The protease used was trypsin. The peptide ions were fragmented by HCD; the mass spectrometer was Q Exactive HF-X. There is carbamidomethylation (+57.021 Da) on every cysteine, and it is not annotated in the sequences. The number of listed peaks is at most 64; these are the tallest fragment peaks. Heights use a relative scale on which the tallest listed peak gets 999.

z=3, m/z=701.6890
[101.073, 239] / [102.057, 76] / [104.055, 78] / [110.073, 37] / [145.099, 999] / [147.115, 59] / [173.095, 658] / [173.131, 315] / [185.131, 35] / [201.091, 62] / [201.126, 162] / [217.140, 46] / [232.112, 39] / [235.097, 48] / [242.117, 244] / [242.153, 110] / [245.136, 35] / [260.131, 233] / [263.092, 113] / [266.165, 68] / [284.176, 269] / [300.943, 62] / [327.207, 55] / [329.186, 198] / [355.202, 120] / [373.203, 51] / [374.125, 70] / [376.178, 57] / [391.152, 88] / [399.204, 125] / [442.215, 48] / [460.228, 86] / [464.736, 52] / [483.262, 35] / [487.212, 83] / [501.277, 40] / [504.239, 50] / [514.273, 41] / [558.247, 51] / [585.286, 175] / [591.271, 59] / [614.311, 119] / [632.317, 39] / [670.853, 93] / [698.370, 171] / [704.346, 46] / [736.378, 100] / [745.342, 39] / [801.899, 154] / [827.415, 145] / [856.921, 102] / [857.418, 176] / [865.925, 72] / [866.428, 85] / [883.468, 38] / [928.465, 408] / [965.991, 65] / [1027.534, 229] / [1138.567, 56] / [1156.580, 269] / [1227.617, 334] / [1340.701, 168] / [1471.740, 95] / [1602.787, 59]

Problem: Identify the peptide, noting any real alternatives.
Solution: TASLQMMLAEVTELWDHK
How sure: 99%
Alternatives: -

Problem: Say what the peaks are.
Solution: 101.073: imm(Q); 102.057: imm(E); 104.055: imm(M); 110.073: imm(H); 145.099: a_2; 147.115: y_1; 173.095: b_2; 173.131: internal SL-CO; 185.131: internal LA; 201.091: internal AE; 201.126: internal SL; 217.140: internal ML-CO; 235.097: internal MM-CO; 242.117: b_3-H2O; 242.153: internal LQ; 245.136: internal ML; 260.131: b_3; 263.092: internal MM; 266.165: y_2-H2O; 284.176: y_2; 329.186: internal SLQ; 355.202: b_4-H2O; 376.178: internal MML; 391.152: internal QMM; 399.204: y_3; 460.228: internal SLQM; 464.736: y_7^2+; 483.262: b_5-H2O; 501.277: b_5; 504.239: internal LQMM; 514.273: y_8^2+; 585.286: y_4; 614.311: y_10^2+; 632.317: b_6; 670.853: y_11^2+; 698.370: y_5; 736.378: y_12^2+; 745.342: b_7-H2O; 801.899: y_13^2+; 827.415: y_6; 856.921: y_14-H2O^2+; 857.418: y_14-NH3^2+; 865.925: y_14^2+; 866.428: y_14^2+ 13C; 928.465: y_7; 965.991: y_16^2+; 1027.534: y_8; 1138.567: y_9-H2O; 1156.580: y_9; 1227.617: y_10; 1340.701: y_11; 1471.740: y_12; 1602.787: y_13

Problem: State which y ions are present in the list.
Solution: y1, y2, y3, y4, y5, y6, y7, y8, y9, y10, y11, y12, y13, y14 and y16.